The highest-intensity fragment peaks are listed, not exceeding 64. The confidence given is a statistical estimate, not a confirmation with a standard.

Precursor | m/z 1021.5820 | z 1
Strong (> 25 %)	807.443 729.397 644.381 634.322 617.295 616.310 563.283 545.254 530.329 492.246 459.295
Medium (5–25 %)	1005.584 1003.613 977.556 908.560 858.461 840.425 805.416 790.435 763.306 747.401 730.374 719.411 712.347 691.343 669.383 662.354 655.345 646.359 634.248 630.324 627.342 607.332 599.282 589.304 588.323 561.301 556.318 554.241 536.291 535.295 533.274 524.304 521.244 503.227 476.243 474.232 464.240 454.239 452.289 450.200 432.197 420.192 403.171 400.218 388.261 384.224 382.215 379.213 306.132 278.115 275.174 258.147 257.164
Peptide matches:
1. TIYNAAIQK, 99%
PTMs: none; Molecular formula: C46H76N12O14; Theoretical neutral mass: 1020.5604 Da; Error: +14.0 ppm; Matched intensity: 54%; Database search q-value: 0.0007; From protein: Protein arginine N-methyltransferase 9 (PRMT9, Q6P2P2); Position in protein: 164-172; Organism: Homo sapiens; Neutral mass: 1020.575 Da; Stretches of unproven order: T1-I2, Q8-K9
Annotation: b(6) (634.322), y(4) (459.295), b(5) (563.283), b(6)-NH3 (617.295), y(6) (644.381), b(7)-H2O (729.397), y(7) (807.443), b(4) (492.246), y(5) (530.329), b(6)-H2O (616.310), b(7) (747.401), a(7) (719.411), b(8)-NH3 (858.461), y(2)-H2O (257.164), a(5) (535.295), y(3) (388.261), y(6)-NH3 (627.342), internal YN (278.115), y(7)-NH3 (790.435), y(2) (275.174), internal YNAA (420.192), b(4)-H2O (474.232), internal AAIQ (384.224), b(7)-NH3 (730.374)

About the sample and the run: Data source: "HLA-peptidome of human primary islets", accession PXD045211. The sample analysed here came from Homo sapiens. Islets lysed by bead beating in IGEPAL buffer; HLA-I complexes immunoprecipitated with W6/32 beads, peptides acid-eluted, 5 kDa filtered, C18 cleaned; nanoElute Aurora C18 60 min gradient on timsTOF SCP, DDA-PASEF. The sample: material: pancreatic islets; clinical group: non-diabetic donor; treatment: none (untreated); extract: HLA class I-bound peptides (W6/32 immunoprecipitation). The peptides under study were measured in the absence of a protease digestion step. Acquisition was done on timsTOF SCP.